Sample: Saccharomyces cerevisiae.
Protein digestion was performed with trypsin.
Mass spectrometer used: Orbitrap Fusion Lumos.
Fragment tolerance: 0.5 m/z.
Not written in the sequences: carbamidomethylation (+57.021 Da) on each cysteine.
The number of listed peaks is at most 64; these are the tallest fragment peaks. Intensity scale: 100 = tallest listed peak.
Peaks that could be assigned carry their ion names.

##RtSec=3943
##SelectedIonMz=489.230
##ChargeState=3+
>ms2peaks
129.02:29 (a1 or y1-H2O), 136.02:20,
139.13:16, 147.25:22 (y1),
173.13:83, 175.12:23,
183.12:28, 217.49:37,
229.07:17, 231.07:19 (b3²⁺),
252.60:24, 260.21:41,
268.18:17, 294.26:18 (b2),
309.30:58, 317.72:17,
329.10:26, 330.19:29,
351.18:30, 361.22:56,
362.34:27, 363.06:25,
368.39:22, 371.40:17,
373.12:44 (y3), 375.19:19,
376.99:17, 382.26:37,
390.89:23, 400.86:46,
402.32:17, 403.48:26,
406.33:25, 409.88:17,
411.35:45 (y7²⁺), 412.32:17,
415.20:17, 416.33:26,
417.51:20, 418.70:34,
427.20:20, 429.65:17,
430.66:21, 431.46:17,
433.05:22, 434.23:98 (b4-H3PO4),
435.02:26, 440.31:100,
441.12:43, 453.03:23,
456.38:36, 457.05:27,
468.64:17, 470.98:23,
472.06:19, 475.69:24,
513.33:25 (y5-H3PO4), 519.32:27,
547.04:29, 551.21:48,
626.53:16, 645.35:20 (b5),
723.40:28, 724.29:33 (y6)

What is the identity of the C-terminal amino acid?
Residue: lysine (K).

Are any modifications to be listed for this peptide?
Yes, the peptide is modified: phosphorylation on S3 and phosphorylation on T9.

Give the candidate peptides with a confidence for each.
RHS[Phospho]AIPLGT[Phospho]PEK (99%)

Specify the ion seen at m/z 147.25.
The identity of the m/z 147.25 peak is y1: the last residue (K), charge 1+.

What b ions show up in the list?
b2, b3 and b5.

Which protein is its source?
Eisosome protein SEG1 (SEG1, Q04279), residues 667 to 678.

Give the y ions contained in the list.
y1, y3, y6 and y7.